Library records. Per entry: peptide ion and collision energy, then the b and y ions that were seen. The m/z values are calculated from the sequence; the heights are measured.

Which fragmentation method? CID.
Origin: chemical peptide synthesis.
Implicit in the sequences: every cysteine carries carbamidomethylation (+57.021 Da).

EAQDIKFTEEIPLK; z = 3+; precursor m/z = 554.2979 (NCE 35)
357.250: 606 <y3+>
364.713: 107 <y6++>
415.237: 357 <y7++>
444.173: 178 <b4+>
470.334: 321 <y4+>
488.771: 285 <y8++>
599.376: 571 <y5+>
609.361: 428 <y10++>
666.874: 999 <y11++>
728.419: 714 <y6+>
730.903: 571 <y12++>
829.467: 464 <y7+>
976.535: 392 <y8+>

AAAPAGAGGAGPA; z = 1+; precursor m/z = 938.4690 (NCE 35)
372.188: 20 <y5+>
429.209: 40 <y6+>
439.230: 20 <b6+>
500.246: 60 <y7+>
510.267: 40 <b7+>
557.268: 70 <y8+>
567.289: 100 <b8+>
624.310: 240 <b9+>
628.305: 70 <y9+>
695.347: 400 <b10+>
725.358: 739 <y10+>
752.369: 400 <b11+>
796.395: 999 <y11+>
849.421: 220 <b12+>

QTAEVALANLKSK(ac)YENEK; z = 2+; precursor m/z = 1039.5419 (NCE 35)
390.198: 170 <y3+>
430.193: 30 <b4+>
519.241: 140 <y4+>
529.262: 40 <b5+>
570.325: 20 <b11++>
590.814: 20 <y9++>
600.299: 60 <b6+>
613.841: 160 <b12++>
647.836: 20 <y10++>
682.304: 400 <y5+>
683.354: 160 <y11++>
713.383: 130 <b7+>
739.896: 70 <y12++>
775.415: 150 <y13++>
780.425: 120 <b14++>
784.420: 80 <b8+>
824.949: 390 <y14++>
844.946: 40 <b15++>
852.410: 240 <y6+>
889.470: 170 <y15++>
898.463: 90 <b9+>
924.989: 190 <y16++>
939.442: 999 <y7+>
966.489: 310 <b17++>
975.513: 350 <y17++>
1011.547: 190 <b10+>
1067.537: 470 <y8+>
1139.642: 130 <b11+>
1180.621: 240 <y9+>
1226.674: 60 <b12+>
1294.664: 609 <y10+>
1365.701: 739 <y11+>
1396.779: 140 <b13+>
1478.785: 390 <y12+>
1549.822: 350 <y13+>
1559.843: 50 <b14+>
1648.891: 70 <y14+>
1688.885: 90 <b15+>
1777.933: 20 <y15+>
1802.928: 30 <b16+>

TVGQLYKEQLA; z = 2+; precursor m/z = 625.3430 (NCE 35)
201.123: 40 <b2+>
203.139: 30 <y2+>
258.145: 10 <b3+>
376.203: 20 <y6++>
386.203: 50 <b4+>
460.240: 20 <y4+>
499.287: 320 <b5+>
524.277: 310 <b9++>
525.285: 140 <y9++>
574.819: 20 <y10++>
580.819: 999 <b10++>
588.335: 110 <y5+>
662.351: 270 <b6+>
751.398: 200 <y6+>
790.446: 30 <b7+>
864.483: 100 <y7+>
919.488: 40 <b8+>
1047.547: 220 <b9+>
1049.563: 140 <y9+>

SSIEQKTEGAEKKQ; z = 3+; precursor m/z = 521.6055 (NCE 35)
175.071: 50 <b2+>
275.171: 30 <y2+>
288.155: 20 <b3+>
302.177: 20 <y5++>
330.687: 210 <y6++>
387.703: 20 <b7++>
395.209: 30 <y7++>
403.266: 70 <y3+>
417.198: 50 <b4+>
445.733: 40 <y8++>
452.225: 50 <b8++>
480.735: 40 <b9++>
509.780: 320 <y9++>
516.254: 30 <b10++>
532.309: 50 <y4+>
545.257: 20 <b5+>
573.809: 350 <y10++>
580.775: 20 <b11++>
603.346: 40 <y5+>
638.331: 579 <y11++>
644.823: 20 <b12++>
660.367: 190 <y6+>
673.352: 30 <b6+>
694.873: 999 <y12++>
708.870: 210 <b13++>
738.389: 100 <y13++>
774.399: 30 <b7+>
789.410: 30 <y7+>
890.458: 20 <y8+>
903.442: 50 <b8+>